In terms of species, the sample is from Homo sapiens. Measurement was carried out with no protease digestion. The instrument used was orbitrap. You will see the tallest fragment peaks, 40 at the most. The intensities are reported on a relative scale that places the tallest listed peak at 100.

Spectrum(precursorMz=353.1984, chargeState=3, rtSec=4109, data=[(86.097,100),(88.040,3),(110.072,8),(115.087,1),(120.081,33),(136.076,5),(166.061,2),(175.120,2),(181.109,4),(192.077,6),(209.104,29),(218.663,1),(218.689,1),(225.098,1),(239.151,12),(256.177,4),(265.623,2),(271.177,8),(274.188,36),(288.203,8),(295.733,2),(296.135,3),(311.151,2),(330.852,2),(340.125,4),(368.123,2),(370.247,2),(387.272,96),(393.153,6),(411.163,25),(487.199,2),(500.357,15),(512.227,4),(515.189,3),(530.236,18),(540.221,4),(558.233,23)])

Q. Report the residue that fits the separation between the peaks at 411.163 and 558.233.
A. It works out to 147.070, which fits phenylalanine (F) (residue mass 147.068).

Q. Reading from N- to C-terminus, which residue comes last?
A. Leucine or isoleucine, written L/I.

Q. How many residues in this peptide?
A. Number of residues: 9.

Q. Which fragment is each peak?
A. 288.203 y2 +RL | 387.272 y3 +V | 500.357 y4 +I | 209.104 b2 +AH | 296.135 b3 +S | 411.163 b4 +D | 558.233 b5 +F | 271.177 y2-NH3 | 370.247 y3-NH3 | 393.153 b4-H2O | 540.221 b5-H2O | 181.109 a2 | 530.236 a5 | 225.098 internal HS | 256.177 internal VR | 340.125 internal HSD | 86.097 immonium L/I | 88.040 immonium D | 110.072 immonium H | 120.081 immonium F

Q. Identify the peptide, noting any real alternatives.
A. AHSDFIVRL
Confidence in the match: 0.99

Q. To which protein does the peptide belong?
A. cGMP-dependent protein kinase 1 (PRKG1, Q13976), residues 416 to 424.

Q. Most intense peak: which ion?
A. The ion at m/z 86.097 is immonium L/I, corresponding to the immonium ion of leucine or isoleucine.

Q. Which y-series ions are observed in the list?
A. y2, y3 and y4.

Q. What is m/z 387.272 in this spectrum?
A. The ion y3 gives the peak at m/z 387.272; it corresponds to the last 3 residues (VRL), charge 1+.